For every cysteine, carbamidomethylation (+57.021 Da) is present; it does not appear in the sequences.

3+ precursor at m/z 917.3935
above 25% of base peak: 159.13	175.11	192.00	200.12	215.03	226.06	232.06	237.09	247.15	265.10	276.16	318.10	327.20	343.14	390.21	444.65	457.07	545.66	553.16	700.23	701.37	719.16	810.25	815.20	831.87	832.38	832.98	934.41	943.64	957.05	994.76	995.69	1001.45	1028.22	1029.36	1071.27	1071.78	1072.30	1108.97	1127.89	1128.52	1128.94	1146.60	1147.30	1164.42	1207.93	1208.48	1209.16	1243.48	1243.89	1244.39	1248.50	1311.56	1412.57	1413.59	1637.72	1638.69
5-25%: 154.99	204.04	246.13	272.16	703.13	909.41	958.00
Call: YTACLCDDNPKTFYWDFYTNR
Est. probability: 99%
Modified residues: only the fixed ones | Calculated mass: 2749.1577 Da | Mass error: +0.3 ppm | Matched intensity: 39% | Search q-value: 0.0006 | From protein: Prolactin-inducible protein (PIP, P12273) | Location: 86-106 | Taxon: Homo sapiens | Measured neutral mass: 2749.159 Da | Order not fixed by the main ion series: Y1-T2, C6-D7, D8-N9, P10-K11, T19-N20
Fragment ions: 175.11 = y1, 390.21 = y3, 553.16 = y4, 700.23 = y5, 815.20 = y6, 1001.45 = y7, 1164.42 = y8, 1311.56 = y9, 1412.57 = y10, 1637.72 = y12, 934.41 = y14(2+), 1071.27 = y16(2+), 1127.89 = y17(2+), 1208.48 = y18(2+), 1243.48 = y19(2+), 265.10 = b2, 272.16 = y2-NH3, 318.10 = b3-H2O, 237.09 = a2, 159.13 = imm W, 701.37 = y5 isotope, 1413.59 = y10 isotope, 1638.69 = y12 isotope

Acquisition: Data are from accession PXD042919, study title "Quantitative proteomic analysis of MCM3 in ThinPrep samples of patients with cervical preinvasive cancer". Material from Homo sapiens was analysed. Recorded for this sample: material: cervical cytology cells (ThinPrep liquid-based sample); method: Orbitrap Fusion Lumos, DDA. The enzyme used for digestion was trypsin. Fragment masses are of low resolution, good to about 0.5 m/z.